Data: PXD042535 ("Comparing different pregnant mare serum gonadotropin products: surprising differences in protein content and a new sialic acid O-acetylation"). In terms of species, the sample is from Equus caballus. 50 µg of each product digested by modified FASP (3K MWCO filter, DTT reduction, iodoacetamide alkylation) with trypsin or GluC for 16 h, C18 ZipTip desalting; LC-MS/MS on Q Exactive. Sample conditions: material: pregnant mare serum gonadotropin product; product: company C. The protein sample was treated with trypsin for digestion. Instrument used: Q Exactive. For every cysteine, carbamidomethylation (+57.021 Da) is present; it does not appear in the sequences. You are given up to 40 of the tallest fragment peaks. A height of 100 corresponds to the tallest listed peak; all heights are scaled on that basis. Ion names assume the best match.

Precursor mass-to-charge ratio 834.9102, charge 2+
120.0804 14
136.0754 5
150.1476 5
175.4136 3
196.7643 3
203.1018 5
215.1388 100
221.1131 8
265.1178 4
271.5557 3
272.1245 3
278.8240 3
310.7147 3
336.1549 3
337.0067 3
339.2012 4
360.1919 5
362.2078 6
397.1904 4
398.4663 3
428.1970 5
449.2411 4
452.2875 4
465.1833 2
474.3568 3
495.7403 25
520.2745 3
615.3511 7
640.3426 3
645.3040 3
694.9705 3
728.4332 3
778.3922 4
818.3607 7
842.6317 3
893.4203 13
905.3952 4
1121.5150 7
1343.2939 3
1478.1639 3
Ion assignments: [(120.0804, "imm(F)"), (215.1388, "y2"), (272.1245, "int. GVD"), (362.2078, "y3"), (428.1970, "b4"), (449.2411, "y4"), (778.3922, "b8"), (893.4203, "b9"), (1121.5150, "b11")]
Interpretation: LPGCPPGVDPMVSFPV
Conf.: strong
PTMs: only the fixed ones | Elemental formula: C76H117N17O21S2 | Precursor error: +0.4 ppm | Matched intensity: 53% | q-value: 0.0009 | Order taken from the database: L1-C4, P5-V8, P10-M11, P15-V16